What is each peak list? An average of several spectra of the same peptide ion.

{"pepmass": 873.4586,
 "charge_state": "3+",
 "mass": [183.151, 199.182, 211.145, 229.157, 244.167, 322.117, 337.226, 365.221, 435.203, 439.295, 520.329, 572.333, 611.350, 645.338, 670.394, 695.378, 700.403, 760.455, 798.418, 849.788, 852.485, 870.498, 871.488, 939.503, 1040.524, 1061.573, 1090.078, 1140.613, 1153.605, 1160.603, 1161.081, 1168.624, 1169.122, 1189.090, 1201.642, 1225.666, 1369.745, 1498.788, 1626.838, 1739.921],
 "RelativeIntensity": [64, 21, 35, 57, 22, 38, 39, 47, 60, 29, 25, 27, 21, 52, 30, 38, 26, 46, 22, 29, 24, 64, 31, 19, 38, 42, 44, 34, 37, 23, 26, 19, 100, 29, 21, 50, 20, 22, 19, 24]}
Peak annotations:
520.329	y4
798.418	y6
1369.745	y11
1498.788	y12
1626.838	y13
1739.921	y14
1061.573	y17^2+
1090.078	y18^2+
1140.613	y19^2+
1169.122	y20^2+
1225.666	y21^2+
849.788	y22^3+
1160.603	y20-NH3^2+
Peptide: APIGTGPWVLQESKLN(deam)QYDVFVR
Confidence: 0.95
Other contenders: none in contention
PTMs: deamidation on N16 | Molecular formula: C121H184N30O35 | Calculated monoisotopic mass: 2617.3540 Da | Order not shown by the fragments: P7-V9, S13-Q17, Y18-D19, V20-R23

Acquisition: In terms of species, the sample is from Escherichia coli. Fragmentation used: HCD.